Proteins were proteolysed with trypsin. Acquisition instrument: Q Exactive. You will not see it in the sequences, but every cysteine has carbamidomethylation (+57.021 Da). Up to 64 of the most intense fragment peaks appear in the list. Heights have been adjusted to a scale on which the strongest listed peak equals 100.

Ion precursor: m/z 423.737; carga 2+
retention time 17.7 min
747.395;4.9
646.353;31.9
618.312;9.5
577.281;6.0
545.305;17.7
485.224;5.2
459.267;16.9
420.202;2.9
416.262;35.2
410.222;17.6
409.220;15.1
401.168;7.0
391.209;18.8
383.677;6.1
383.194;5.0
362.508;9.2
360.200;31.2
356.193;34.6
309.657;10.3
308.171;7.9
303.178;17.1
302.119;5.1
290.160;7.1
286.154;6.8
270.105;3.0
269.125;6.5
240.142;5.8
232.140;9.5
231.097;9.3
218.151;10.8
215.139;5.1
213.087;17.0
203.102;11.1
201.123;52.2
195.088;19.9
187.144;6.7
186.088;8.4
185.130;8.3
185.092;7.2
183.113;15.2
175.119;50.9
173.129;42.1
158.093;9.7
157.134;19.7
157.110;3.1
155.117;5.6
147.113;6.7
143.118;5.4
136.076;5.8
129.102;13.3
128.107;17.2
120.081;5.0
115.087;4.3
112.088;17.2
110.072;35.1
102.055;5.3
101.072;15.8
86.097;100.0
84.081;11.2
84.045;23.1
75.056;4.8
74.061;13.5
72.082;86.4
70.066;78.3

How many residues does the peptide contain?
Length: 8 residues.

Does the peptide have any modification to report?
No, there is none to report.

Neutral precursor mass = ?
Take the m/z, subtract 1.00728, multiply what remains by 2, and you get 845.459 Da.

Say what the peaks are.
mz,ion
72.082,imm. V
74.061,imm. T
84.045,imm. E-H2O
86.097,imm. L/I
102.055,imm. E
112.088,imm. R-NH3
157.110,y1-H2O
157.134,int. IA-CO
158.093,y1-NH3
173.129,a2
175.119,y1
183.113,b2-H2O
185.092,int. TT-H2O
185.130,int. IA
201.123,b2
203.102,int. TT
213.087,int. TE-H2O
231.097,int. TE
232.140,y2
286.154,y3-NH3
303.178,y3
416.262,y4
545.305,y5
646.353,y6
747.395,y7

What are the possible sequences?
VTTEIAGR
Assignment confidence: 99%
Runners-up: none found
Apparently also in the isolation window: HGLTPDGQVGQR (3+), giving b2 195.088, b3 308.171, y3 360.200, b4 409.220, y4 459.267